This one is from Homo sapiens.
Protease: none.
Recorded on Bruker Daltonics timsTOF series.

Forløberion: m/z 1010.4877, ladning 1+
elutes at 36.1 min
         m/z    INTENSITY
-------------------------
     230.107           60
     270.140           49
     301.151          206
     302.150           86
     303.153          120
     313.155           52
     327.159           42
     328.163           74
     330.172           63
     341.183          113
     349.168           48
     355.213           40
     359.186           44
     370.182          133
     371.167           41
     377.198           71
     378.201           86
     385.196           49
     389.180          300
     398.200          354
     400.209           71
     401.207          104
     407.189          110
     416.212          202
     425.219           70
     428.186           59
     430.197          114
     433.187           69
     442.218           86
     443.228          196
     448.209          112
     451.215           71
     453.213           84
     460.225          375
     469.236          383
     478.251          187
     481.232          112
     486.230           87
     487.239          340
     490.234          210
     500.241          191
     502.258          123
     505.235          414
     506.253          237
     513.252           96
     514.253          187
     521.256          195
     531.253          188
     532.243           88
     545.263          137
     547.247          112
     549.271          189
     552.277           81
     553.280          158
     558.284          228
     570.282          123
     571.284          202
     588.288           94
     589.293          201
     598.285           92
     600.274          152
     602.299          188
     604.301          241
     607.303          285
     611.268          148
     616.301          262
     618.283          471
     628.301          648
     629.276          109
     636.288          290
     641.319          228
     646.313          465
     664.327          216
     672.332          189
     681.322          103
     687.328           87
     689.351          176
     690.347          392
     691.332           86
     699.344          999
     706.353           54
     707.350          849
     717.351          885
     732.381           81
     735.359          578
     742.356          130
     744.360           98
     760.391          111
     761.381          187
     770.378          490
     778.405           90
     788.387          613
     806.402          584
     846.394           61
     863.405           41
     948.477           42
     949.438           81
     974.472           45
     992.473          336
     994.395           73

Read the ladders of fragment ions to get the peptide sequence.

The neutral mass is 1009.480 Da for the 1+ precursor at m/z 1010.4877.

Starting from water plus a proton (19.018), the y series reads from the C-terminus:
y 505.235: +486.217 = residues left unassigned
y 604.301: +99.066 = V
y 691.332: +87.031 = S
y 863.405: +172.073 = a gap that fits A + T (order open)
Remainder from the last y ion to MH+: 147.08 = F

b series, N-terminal end first, starting from the mass of a proton (1.007):
b 407.189: +406.182 = residues left unassigned
b 506.253: +99.064 = V
b 607.303: +101.050 = T
b 664.327: +57.024 = G
b 735.359: +71.032 = A
b 806.402: +71.043 = A
Step from the final b ion to the whole peptide (MH+ - H2O): 186.08 = W

The steps fix F<gap 172.073>SVTGAAW, where a mass stands for residues that they leave open.

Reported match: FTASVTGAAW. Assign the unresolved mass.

The gap of 172.073 is TA, calculated 172.085.
Its calculated mass is 1009.487 Da, and the precursor gives 1009.480.

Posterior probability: 99%
Assignments:
* 717.351 = b8-H2O
* 788.387 = b9-H2O
* 806.402 = b9
* 735.359 = b8
* 646.313 = b7-H2O
* 505.235 = y5
* 992.473 = precursor-H2O
* 607.303 = b6
* 604.301 = y6
* 506.253 = b5
* 664.327 = b7
* 301.151 = internal TGAA
* 589.293 = b6-H2O
* 407.189 = b4
* 744.360 = y8-H2O
* 778.405 = a9
* 691.332 = y7
* 302.150 = internal TGAA 13C
* 230.107 = internal TGA
* 359.186 = internal TASV
* 863.405 = y9